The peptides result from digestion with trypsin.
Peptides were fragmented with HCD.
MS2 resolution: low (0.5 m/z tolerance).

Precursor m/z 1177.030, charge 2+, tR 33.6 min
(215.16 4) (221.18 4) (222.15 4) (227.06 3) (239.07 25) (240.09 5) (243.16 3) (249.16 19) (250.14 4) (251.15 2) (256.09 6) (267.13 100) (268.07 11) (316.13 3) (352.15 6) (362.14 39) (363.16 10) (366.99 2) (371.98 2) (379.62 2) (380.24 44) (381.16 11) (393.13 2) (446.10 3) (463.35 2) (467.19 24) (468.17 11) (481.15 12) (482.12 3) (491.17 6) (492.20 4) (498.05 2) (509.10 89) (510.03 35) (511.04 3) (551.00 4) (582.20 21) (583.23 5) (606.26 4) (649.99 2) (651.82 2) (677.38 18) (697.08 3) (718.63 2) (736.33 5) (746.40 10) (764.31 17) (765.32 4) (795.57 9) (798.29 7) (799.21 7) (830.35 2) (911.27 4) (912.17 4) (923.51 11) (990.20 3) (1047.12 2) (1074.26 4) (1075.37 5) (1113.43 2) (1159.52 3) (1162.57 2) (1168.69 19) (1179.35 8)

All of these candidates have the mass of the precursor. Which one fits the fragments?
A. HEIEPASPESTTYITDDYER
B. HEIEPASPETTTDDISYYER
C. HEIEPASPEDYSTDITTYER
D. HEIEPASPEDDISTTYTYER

HEIEPASPESTTYITDDYER, candidate A. For the b and y ions, the match counts are 15 for A, 11 for B, 10 for C and 10 for D.

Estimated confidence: near certain
Identified fragments: 239.07 = a2; 249.16 = b2-H2O; 267.13 = b2; 352.15 = a3; 362.14 = b3-H2O; 363.16 = b3-H2O 13C; 380.24 = b3; 381.16 = b3 13C; 467.19 = y3; 481.15 = a4; 491.17 = b4-H2O; 509.10 = b4; 510.03 = b4 13C; 582.20 = y4; 583.23 = y4 13C; 606.26 = b5; 677.38 = b6; 736.33 = a7; 746.40 = b7-H2O; 764.31 = b7; 765.32 = b7 13C; 795.57 = y13^2; 798.29 = y6; 911.27 = y7